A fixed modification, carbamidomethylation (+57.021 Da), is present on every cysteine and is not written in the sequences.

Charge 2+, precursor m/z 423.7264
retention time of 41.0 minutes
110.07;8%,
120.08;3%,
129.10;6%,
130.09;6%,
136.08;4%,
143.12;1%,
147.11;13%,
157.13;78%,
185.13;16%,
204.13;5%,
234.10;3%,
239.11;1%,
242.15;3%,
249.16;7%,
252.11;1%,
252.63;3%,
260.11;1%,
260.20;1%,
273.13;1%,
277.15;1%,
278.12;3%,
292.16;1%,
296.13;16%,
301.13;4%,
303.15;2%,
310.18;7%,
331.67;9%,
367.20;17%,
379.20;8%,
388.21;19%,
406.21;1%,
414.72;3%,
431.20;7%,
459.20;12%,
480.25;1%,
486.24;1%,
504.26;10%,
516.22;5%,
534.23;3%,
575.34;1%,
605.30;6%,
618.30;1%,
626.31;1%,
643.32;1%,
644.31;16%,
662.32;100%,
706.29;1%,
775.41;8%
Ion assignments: y1 at 147.11, y2 at 204.13, y3 at 367.20, y4 at 504.26, y4++ at 252.63, y5 at 605.30, y5++ at 303.15, y6 at 662.32, y6++ at 331.67, y7 at 775.41, y7++ at 388.21, b2 at 185.13, b3 at 242.15, b5 at 480.25, b6 at 643.32, y1-H2O at 129.10, y1-NH3 at 130.09, y4-H2O at 486.24, y6-H2O at 644.31, y7-H2O++ at 379.20, a2 at 157.13, prec-H2O++ at 414.72, internal TH at 239.11, internal HY-CO at 273.13, internal GTH-H2O at 278.12, internal GTH at 296.13, internal HY at 301.13, internal GTHY at 459.20, Imm-H at 110.07, Imm-Y at 136.08
Putative peptide: ALGTHYGK
Confidence: almost certain, 99%
Not ruled out: none close
Mods: none | Matched intensity: 89% | Bond coverage: 7 of 7 | Protein: Vacuolar protein sorting-associated protein 41 homolog (VPS41, P49754) | Location: 59-66

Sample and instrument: Species of origin: Homo sapiens. The spectra were recorded with HCD fragmentation.